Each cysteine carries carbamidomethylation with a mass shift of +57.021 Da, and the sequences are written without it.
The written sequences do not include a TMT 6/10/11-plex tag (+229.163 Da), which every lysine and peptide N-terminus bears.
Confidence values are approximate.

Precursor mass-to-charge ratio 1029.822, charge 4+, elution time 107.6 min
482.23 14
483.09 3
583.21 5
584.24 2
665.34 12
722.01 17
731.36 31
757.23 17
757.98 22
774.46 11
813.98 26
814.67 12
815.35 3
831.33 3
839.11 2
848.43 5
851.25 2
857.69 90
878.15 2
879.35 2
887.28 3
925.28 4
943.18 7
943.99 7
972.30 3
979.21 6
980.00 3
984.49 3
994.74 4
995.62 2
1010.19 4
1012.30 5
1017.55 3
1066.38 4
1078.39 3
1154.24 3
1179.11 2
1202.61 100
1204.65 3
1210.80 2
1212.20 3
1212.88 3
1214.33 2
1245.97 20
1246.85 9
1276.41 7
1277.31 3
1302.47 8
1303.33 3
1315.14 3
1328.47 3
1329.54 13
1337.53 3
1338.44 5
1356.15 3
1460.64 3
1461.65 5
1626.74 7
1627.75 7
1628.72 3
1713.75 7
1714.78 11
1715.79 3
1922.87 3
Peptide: TTPSLQDPLFLAISPPVSSSTSISPPLPTSSVVTPPLR [good]
Modified residues: only the fixed ones
Matched intensity: 68%
Backbone bonds with an ion: 10 of 37
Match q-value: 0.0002
Precursor neutral mass: 4115.259 Da
Residues the ladder does not order: T1-D7, P8-F10, P15-I23, P25-V33, P35-R38
Explained peaks: 482.23 [y4]; 583.21 [y5]; 1460.64 [y14]; 731.36 [y14^2+]; 774.46 [y15^2+]; 1202.61 [y24^2+]; 1245.97 [y25^2+]; 1302.47 [y26^2+]; 1337.53 [y27^2+]; 972.30 [b7]; 1329.54 [b10]; 757.23 [b12^2+]; 1626.74 [b13]; 813.98 [b13^2+]; 1713.75 [b14]; 851.25 [y8-NH3]; 665.34 [y6-NH3 or b10^2+]; 722.01 [b11^2+ or y14-H2O^2+]; 857.69 [b14^2+ or b6]; 483.09 [y4 isotope]; 584.24 [y5 isotope]; 1627.75 [b13 isotope]

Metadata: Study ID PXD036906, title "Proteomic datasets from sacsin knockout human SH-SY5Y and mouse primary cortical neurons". Sample from Mus musculus. Cleaved with trypsin. MS2 fragmentation method: CID. The fragment scans are low resolution (about ±0.5 m/z).